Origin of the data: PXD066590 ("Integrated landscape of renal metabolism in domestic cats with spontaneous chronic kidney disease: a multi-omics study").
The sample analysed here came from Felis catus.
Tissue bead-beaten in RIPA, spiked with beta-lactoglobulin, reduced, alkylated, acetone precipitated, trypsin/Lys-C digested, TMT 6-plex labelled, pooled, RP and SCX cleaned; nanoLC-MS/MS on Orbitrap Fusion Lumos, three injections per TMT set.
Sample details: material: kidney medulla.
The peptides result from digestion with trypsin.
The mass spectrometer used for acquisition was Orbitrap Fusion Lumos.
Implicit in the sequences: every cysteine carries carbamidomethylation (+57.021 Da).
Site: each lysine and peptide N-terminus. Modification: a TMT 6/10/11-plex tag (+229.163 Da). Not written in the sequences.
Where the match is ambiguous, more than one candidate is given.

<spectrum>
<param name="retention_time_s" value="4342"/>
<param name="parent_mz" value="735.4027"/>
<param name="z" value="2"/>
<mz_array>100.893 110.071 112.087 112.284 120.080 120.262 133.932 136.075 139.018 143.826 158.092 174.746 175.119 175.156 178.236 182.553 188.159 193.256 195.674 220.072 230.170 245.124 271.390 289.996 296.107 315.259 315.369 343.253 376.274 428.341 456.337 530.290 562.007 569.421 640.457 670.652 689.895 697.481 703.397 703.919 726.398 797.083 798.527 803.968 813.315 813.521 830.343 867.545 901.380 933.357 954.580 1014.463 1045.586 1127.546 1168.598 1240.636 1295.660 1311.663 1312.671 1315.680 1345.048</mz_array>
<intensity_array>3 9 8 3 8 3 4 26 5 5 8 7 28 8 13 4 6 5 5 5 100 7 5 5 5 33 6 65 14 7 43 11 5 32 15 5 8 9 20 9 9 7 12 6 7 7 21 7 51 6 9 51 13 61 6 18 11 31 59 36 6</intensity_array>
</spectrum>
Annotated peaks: 230.170 -> cleaved tag; 343.253 -> b1; 1127.546 -> y10; 1014.463 -> y9; 901.380 -> y8; 456.337 -> b2; 315.259 -> a1; 569.421 -> b3; 175.119 -> y1; 136.075 -> Y immonium; 830.343 -> y7; 640.457 -> b4; 1045.586 -> b8; 798.527 -> b6; 726.398 -> parent-H2O^2; 697.481 -> b5; 158.092 -> y1-NH3; 112.087 -> R-NH3 immonium; 245.124 -> y2-NH3; 867.545 -> b7-H2O; 428.341 -> a2; 813.315 -> y7-NH3
Call: LIIAGTSCYSR
Assignment confidence: secure
Elemental formula: C61[13C]4H109N16[15N]O19S
Calculated mass: 1468.7911 Da
Precursor error: -0.2 ppm
Explained intensity: 61%
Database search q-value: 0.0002
Organism: Felis catus
Neutral mass: 1468.791 Da
Residues whose order the peaks leave open: S7-C8, Y9-S10